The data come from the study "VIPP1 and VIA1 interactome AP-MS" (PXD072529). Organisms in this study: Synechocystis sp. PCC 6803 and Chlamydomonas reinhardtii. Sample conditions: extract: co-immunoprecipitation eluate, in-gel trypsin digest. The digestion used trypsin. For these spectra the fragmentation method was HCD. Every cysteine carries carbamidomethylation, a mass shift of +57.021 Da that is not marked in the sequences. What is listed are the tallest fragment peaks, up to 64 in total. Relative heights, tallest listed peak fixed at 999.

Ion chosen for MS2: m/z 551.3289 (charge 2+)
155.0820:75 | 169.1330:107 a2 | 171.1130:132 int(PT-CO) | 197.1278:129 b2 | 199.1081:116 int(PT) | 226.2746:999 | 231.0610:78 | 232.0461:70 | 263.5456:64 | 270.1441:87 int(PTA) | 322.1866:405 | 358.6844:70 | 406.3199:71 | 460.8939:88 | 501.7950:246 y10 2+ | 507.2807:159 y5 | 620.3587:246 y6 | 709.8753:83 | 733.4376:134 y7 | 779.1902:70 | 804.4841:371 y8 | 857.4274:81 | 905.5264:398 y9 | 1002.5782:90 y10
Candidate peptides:
1. VPTAILSTTAK 0.99
Modified residues: none | Precursor error: -0.8 ppm | Matched intensity: 51% | Cleavages seen: 6 of 10 | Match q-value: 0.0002 | From protein: 26S proteasome non-ATPase regulatory subunit 1 homolog (CHLRE_17g727950v5, A0A2K3CQS9) | Protein positions: 841-851 | Protein's organism: Chlamydomonas reinhardtii